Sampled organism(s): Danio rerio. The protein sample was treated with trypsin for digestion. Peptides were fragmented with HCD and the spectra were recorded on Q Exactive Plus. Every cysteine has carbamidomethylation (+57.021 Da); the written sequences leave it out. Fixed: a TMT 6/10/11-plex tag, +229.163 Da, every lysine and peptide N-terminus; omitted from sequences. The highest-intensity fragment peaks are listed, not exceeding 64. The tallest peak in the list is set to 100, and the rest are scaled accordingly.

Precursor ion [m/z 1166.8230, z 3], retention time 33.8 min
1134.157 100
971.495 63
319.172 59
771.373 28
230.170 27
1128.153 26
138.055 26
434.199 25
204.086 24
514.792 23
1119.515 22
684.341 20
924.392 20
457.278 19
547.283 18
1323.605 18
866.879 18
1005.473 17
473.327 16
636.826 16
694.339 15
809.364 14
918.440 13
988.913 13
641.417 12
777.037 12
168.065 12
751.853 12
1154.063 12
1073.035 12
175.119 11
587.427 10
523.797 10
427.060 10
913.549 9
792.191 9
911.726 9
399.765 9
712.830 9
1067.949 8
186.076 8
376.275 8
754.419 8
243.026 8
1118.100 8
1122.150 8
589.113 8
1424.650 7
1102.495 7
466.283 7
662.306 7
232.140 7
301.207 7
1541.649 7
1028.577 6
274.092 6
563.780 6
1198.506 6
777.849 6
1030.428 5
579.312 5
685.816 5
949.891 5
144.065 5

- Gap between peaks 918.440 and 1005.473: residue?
  Taking the difference yields 87.033, in agreement with serine (S), residue mass 87.032.

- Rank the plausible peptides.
  KAAS[Phospho]DDEDDDDDDETGFNSFSHLDSGR
ID confidence: 99%

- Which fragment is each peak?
  175.12 (y1), 232.14 (y2), 319.17 (y3), 434.20 (y4), 547.28 (y5), 684.34 (y6), 771.37 (y7), 918.44 (y8), 1005.47 (y9), 1119.52 (y10), 1323.61 (y12), 662.31 (y12++), 1424.65 (y13), 712.83 (y13++), 949.89 (y17++), 587.43 (b1), 563.78 (b6++), 685.82 (b8++), 1102.50 (y10-NH3), 399.77 (b4-H3PO4++), 913.55 (b5-H3PO4), 457.28 (b5-H3PO4++), 1028.58 (b6-H3PO4), 514.79 (b6-H3PO4++), 579.31 (b7-H3PO4++), 636.83 (b8-H3PO4++), 694.34 (b9-H3PO4++), 751.85 (b10-H3PO4++), 809.36 (b11-H3PO4++), 866.88 (b12-H3PO4++), 924.39 (b13-H3PO4++), 988.91 (b14-H3PO4++), 1067.95 (b16-H3PO4++), 1198.51 (b18-H3PO4++), 1541.65 (b24-H3PO4++), 1134.16 (prec-H3PO4+++), 230.17 (cleaved tag)